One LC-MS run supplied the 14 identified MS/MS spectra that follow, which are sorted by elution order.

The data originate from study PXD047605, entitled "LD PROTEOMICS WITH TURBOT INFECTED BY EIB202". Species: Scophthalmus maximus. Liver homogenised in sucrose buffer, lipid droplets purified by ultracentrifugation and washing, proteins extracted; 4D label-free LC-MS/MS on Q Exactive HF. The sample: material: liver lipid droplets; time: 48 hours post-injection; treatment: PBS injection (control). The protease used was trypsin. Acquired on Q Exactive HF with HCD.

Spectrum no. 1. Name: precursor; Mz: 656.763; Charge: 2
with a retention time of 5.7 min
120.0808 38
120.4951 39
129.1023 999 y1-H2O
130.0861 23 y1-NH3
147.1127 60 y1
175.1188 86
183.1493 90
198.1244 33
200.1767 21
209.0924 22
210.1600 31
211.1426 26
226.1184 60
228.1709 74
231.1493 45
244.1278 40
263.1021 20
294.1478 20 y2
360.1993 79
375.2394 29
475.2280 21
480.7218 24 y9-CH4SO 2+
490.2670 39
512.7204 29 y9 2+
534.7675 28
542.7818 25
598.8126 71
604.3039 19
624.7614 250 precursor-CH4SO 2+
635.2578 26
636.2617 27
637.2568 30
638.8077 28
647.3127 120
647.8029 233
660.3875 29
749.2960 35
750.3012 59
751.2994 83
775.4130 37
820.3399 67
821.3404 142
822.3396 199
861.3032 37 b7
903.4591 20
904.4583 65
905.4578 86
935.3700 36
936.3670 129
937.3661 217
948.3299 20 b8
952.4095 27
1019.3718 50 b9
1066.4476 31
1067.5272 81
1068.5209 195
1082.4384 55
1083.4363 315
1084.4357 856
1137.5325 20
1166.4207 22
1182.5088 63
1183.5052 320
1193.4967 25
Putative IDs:
1) (+42.01)-MDGDREDSAM(+15.99)K [very likely]
Stretches of unproven order: M1-D2, G3-D7
Probably mixed in: KVFDANC(+57.02)DNAR (2+, m/z 655.30): 175.1188 -> y1, 228.1709 -> b2, 360.1993 -> y3, 375.2394 -> b3, 475.2280 -> y4, 490.2670 -> b4, 635.2578 -> y5, 749.2960 -> y6, 820.3399 -> y7

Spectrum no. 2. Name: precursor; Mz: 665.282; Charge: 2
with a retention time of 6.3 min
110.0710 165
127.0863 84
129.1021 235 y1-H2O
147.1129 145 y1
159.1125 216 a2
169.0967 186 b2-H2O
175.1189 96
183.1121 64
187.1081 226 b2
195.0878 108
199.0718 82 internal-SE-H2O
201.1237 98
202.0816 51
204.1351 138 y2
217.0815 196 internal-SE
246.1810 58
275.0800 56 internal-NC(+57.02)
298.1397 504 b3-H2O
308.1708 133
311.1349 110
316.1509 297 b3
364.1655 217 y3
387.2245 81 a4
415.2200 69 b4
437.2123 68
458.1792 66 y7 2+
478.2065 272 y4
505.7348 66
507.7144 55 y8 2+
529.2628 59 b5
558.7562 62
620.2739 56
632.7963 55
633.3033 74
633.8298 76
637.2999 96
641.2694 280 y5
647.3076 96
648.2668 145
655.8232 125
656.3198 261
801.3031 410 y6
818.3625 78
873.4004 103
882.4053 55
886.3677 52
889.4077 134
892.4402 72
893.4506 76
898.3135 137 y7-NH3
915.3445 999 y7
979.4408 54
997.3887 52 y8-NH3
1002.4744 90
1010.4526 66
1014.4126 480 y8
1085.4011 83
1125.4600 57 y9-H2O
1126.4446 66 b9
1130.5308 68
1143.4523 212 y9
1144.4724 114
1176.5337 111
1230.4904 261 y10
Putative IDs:
1) VSEVNC(+57.02)YNC(+57.02)GK [near certain]
Stretches of unproven order: none

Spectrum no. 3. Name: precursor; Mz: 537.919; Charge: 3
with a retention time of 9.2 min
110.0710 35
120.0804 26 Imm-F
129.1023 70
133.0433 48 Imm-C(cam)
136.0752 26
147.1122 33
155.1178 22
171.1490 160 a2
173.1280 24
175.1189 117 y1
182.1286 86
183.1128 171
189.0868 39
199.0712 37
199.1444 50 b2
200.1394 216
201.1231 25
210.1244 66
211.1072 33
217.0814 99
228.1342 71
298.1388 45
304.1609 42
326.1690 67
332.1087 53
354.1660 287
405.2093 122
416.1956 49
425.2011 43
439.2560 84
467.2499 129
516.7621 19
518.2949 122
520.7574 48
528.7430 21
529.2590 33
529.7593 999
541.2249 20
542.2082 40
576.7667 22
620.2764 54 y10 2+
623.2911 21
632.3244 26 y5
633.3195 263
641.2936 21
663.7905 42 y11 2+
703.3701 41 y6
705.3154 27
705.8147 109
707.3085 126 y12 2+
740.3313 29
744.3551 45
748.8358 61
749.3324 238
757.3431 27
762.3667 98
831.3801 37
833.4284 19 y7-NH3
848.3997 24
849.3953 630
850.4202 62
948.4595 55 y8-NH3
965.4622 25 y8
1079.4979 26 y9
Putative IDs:
1) VVSSC(+57.02)NDFAEAEKR [very likely]
Stretches of unproven order: D7-F8, E10-K13
Probably mixed in: QVSEDLTER (2+, m/z 538.76): 228.1342 -> b2, 304.1609 -> y2, 405.2093 -> y3, 518.2949 -> y4, 633.3195 -> y5, 762.3667 -> y6, 849.3953 -> y7

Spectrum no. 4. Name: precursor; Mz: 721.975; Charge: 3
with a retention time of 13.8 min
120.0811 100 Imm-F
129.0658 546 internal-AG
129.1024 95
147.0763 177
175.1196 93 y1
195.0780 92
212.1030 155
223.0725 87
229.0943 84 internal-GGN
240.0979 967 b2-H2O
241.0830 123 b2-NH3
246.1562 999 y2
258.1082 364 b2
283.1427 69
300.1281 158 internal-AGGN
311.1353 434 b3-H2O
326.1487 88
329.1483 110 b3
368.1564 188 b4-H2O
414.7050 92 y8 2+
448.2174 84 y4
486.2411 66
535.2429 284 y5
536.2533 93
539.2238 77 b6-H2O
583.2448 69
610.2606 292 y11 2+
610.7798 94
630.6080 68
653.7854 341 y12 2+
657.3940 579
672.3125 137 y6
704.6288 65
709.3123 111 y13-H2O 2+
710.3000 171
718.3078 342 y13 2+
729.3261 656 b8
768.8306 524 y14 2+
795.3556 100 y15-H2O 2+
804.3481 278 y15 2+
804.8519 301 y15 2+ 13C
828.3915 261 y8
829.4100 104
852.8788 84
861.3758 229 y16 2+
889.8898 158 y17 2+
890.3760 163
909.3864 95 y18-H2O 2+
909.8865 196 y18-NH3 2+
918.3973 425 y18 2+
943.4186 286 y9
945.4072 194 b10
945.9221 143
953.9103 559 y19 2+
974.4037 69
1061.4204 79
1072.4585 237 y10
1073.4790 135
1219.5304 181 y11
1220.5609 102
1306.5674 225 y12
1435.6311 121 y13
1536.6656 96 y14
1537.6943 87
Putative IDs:
1) EQAGGNATESFEDVGHSSDAR [near certain]
Stretches of unproven order: E1-Q2, V14-G15, S18-D19

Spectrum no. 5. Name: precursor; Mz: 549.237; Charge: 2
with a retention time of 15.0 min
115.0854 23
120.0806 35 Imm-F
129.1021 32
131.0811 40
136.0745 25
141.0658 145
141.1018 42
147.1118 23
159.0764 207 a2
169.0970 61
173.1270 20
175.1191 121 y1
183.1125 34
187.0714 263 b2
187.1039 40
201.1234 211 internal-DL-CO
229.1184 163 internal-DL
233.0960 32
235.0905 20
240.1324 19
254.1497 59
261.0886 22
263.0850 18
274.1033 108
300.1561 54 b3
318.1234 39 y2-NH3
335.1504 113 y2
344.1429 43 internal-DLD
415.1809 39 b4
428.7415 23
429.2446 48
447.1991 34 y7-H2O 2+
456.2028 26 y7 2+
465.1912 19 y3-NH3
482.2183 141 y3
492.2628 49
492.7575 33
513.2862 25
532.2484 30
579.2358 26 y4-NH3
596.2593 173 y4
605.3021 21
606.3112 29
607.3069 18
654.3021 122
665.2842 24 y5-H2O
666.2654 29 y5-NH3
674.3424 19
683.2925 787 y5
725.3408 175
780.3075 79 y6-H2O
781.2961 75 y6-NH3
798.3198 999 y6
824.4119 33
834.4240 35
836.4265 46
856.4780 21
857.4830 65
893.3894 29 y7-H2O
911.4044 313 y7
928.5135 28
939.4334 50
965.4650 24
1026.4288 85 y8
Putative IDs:
1) ADLDSNFC(+57.02)R [near certain]
Stretches of unproven order: none

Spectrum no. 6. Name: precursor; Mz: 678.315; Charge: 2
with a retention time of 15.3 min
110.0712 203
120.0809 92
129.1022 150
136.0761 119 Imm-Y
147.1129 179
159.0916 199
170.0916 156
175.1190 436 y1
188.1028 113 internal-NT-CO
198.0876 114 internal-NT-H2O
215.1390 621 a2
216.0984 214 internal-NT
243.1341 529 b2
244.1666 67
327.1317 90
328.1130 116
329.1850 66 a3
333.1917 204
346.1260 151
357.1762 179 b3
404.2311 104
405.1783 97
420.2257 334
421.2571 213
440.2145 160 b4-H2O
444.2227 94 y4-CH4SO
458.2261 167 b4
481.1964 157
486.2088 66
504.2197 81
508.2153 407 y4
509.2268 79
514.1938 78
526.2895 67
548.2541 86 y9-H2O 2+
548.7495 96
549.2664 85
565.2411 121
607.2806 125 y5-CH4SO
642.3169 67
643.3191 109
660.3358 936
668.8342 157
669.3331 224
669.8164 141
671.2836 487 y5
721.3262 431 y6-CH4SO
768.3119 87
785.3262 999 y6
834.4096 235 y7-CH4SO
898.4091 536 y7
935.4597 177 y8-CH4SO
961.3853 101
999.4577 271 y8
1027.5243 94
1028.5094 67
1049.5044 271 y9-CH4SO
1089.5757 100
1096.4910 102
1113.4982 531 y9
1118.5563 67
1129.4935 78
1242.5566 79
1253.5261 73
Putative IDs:
1) LENTLNYGM(+15.99)ER [near certain]
Stretches of unproven order: L1-E2, G8-E10

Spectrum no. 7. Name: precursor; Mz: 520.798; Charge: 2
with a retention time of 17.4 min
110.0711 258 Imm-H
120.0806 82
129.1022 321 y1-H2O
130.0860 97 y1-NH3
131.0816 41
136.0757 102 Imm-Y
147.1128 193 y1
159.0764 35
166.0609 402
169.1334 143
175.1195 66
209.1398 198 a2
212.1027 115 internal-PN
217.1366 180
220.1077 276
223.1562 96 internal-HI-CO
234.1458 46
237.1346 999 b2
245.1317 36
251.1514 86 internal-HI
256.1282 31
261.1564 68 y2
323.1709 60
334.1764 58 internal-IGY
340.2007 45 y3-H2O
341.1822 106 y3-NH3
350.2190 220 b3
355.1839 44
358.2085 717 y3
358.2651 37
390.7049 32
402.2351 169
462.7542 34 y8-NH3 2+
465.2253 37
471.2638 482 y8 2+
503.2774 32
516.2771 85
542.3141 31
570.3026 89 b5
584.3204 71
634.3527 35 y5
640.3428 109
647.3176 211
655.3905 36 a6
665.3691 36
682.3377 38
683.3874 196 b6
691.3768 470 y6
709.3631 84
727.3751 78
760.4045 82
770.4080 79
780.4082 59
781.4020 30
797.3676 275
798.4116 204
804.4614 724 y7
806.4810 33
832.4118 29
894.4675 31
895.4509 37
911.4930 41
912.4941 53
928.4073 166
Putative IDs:
1) VHIGYLPNK [very likely]
Stretches of unproven order: none

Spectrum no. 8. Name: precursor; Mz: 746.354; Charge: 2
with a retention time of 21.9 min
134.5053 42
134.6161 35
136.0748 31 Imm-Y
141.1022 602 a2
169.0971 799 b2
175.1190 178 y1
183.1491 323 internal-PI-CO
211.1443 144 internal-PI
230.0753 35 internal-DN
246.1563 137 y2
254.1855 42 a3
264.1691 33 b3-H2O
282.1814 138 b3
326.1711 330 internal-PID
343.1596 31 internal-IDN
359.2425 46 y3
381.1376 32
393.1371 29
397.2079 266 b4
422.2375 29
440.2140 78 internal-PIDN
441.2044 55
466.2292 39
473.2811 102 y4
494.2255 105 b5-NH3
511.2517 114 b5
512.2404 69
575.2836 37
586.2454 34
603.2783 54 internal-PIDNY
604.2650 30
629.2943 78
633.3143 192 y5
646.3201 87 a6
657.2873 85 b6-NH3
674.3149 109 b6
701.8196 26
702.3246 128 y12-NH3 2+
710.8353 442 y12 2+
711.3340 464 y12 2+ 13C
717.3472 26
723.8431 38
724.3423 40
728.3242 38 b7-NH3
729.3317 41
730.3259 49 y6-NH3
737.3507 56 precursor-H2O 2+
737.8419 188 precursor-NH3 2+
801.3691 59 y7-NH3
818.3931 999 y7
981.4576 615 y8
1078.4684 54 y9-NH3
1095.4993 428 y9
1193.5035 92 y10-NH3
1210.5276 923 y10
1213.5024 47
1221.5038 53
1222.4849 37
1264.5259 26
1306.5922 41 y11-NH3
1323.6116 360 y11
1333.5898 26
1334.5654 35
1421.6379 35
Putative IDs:
1) APIDNYANC(+57.02)NLAR [near certain]
Stretches of unproven order: A7-N8

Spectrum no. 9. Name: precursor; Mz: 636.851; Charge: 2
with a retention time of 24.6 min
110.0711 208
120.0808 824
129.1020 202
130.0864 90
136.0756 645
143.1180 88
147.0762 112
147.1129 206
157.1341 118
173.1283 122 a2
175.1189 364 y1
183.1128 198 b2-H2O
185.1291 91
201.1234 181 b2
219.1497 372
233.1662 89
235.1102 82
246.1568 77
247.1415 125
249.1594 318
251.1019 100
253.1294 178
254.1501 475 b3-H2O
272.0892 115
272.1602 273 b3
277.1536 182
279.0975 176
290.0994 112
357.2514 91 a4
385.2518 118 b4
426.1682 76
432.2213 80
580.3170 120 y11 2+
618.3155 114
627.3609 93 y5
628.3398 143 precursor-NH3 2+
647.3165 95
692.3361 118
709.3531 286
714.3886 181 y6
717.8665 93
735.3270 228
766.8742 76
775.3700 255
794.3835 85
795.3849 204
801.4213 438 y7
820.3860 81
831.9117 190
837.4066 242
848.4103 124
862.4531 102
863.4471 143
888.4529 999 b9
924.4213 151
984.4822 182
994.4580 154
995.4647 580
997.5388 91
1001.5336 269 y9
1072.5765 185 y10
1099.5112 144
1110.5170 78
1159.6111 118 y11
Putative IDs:
1) LSALSSSQNPLR [near certain]
Stretches of unproven order: Q8-N9, P10-L11

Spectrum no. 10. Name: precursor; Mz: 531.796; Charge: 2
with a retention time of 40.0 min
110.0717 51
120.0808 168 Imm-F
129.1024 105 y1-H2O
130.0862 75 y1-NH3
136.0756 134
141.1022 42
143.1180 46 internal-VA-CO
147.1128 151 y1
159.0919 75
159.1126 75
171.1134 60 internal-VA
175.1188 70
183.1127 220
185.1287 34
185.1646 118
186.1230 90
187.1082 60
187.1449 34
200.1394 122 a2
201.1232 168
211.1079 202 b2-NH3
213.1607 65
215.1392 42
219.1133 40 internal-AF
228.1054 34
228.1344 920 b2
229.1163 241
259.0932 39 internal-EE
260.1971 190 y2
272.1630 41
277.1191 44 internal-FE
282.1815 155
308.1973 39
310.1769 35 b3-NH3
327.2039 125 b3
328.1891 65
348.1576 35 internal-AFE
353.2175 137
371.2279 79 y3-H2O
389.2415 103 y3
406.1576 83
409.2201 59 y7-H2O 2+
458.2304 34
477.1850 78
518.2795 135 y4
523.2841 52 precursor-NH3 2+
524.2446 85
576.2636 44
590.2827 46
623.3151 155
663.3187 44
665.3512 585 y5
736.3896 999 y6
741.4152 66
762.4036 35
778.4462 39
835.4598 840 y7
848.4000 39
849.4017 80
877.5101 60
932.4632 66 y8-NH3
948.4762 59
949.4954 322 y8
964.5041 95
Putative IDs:
1) LNVAFEELK [near certain]
Stretches of unproven order: none

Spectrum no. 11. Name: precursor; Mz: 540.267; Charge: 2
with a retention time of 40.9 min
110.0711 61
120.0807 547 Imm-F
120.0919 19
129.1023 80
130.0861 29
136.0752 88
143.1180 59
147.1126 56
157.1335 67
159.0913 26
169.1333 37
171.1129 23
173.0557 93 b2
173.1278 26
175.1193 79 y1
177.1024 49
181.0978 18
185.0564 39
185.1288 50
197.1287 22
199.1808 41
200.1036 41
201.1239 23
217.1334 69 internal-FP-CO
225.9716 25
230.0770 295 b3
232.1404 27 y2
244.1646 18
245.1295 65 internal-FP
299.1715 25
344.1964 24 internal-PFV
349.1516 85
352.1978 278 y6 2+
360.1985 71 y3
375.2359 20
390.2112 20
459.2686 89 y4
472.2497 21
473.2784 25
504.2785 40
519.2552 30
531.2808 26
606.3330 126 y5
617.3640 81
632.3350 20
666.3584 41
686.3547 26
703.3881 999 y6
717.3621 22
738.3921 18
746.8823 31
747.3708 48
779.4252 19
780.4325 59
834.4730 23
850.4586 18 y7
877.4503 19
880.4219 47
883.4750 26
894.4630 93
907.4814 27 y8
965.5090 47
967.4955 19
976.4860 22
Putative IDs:
1) DGGFPFVQGR [near certain]
Stretches of unproven order: D1-G2
Probably mixed in: LANYLETVR (2+, m/z 539.80): 185.1288 -> b2, 299.1715 -> b3, 375.2359 -> y3, 504.2785 -> y4, 617.3640 -> y5, 894.4630 -> y7, 965.5090 -> y8

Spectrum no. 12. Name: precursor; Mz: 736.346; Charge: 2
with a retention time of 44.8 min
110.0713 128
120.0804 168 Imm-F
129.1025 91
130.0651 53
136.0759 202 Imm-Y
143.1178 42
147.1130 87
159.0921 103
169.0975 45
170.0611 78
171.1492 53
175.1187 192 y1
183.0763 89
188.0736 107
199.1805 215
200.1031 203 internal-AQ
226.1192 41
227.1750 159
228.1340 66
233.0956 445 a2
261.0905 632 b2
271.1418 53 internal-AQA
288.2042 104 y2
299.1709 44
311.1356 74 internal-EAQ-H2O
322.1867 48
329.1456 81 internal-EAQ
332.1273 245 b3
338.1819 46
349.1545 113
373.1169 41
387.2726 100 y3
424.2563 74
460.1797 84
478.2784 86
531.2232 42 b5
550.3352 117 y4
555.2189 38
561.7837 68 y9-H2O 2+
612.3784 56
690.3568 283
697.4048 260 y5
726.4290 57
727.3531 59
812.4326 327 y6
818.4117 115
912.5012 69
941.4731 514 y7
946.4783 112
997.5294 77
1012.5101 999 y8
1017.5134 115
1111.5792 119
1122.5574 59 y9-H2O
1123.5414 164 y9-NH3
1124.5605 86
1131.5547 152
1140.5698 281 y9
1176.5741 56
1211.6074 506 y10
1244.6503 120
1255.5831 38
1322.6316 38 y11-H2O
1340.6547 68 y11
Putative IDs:
1) MEAQAEDFYVLR [near certain]
Stretches of unproven order: none

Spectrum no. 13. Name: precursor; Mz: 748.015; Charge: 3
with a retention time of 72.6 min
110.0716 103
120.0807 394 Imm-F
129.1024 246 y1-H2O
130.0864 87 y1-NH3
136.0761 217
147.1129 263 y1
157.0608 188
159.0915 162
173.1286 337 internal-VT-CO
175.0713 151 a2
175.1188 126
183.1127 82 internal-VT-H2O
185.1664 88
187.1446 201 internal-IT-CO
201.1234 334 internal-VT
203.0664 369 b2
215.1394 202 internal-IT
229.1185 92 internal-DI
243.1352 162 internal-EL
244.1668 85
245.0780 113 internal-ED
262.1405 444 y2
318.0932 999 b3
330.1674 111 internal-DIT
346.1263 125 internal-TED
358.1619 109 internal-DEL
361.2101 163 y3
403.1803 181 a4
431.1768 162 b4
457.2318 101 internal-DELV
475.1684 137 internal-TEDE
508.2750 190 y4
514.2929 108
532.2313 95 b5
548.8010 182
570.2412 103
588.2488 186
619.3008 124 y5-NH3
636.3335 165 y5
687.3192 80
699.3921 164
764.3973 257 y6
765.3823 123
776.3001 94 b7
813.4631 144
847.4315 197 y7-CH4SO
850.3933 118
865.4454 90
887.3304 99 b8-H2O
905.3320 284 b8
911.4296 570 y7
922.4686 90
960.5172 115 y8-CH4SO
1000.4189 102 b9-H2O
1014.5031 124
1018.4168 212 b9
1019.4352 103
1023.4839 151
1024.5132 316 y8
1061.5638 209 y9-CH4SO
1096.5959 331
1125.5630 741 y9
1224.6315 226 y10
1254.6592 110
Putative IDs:
1) SDDITEDELVTLM(+15.99)QQFVDK [very likely]
Stretches of unproven order: S1-D2, E6-D7

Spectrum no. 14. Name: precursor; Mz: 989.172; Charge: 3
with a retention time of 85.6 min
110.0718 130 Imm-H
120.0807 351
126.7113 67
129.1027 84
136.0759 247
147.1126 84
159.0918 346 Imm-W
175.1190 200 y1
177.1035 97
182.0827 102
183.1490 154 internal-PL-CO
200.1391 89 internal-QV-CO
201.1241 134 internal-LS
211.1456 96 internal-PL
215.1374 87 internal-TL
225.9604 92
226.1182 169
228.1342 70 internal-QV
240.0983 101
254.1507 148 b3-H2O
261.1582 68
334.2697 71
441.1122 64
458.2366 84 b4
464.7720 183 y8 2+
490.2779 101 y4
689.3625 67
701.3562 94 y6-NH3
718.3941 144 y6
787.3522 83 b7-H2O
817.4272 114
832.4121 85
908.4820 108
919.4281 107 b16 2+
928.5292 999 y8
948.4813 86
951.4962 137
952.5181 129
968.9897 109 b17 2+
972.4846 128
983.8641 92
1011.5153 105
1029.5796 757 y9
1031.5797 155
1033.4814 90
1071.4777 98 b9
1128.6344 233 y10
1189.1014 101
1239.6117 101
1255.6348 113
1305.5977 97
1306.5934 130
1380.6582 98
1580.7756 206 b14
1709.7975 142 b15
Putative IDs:
1) GTLWMSEEHPLSLVEQVTPIIDLMAR [very likely]
Stretches of unproven order: G1-W4, M5-H9, P10-V14, P19-I20, I21-D22, L23-A25